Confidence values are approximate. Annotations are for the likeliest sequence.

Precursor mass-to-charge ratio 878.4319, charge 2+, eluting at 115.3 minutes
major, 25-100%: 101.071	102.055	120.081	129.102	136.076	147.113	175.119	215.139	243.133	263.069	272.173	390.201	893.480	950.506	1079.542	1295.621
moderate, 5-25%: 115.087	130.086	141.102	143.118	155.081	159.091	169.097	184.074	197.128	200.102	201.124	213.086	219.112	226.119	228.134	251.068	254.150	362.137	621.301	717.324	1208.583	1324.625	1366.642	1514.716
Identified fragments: y1 175.12; y2 272.17; y7 893.48; y8 950.51; y9 1079.54; y10 1208.58; y11 1295.62; y12 1366.64; b2 243.13; b3 390.20; a2 215.14; internal GP 155.08; internal FA 219.11; immonium E 102.06; immonium F 120.08; immonium Y 136.08
Suggested sequence: LEFASEEGPTFYLPR, probability 99%
PTMs: none; Calculated mass: 1754.8516 Da; Precursor mass error: -1.3 ppm; Share of listed intensity explained: 61%; Bonds covered: 9 of 14; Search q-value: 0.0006; Protein: Uncharacterized protein (D9Q98_008584, A0A9D4TIC8); Species: Chlorella vulgaris; Measured neutral mass: 1754.849 Da

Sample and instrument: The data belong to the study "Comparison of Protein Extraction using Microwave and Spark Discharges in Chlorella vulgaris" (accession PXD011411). organism=Chlorella vulgaris. Proteolysis: trypsin. Spectra were recorded on Q Exactive using HCD fragmentation.